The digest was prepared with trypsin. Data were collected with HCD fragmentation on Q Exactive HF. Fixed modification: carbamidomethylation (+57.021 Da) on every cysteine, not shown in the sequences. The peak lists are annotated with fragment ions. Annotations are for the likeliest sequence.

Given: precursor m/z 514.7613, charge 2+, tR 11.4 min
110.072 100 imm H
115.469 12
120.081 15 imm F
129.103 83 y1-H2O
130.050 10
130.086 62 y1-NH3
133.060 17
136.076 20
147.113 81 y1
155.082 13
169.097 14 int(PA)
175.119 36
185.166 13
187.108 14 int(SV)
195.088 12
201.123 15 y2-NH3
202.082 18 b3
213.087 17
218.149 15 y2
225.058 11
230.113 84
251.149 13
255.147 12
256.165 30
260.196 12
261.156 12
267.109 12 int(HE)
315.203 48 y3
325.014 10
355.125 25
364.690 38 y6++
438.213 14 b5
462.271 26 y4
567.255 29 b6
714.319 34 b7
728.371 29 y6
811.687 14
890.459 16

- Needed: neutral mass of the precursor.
  Using (m/z − 1.00728) × 2, the mass is 1027.508 Da.

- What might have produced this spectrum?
  1) GGSVHEFPAK | confident, 99%

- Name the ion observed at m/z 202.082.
  The ion b3 accounts for m/z 202.082: the first 3 residues (GGS), charge 1+.

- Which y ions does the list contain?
  y1, y2, y3, y4 and y6.

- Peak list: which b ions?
  b3, b5, b6 and b7.

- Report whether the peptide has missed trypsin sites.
  No, none.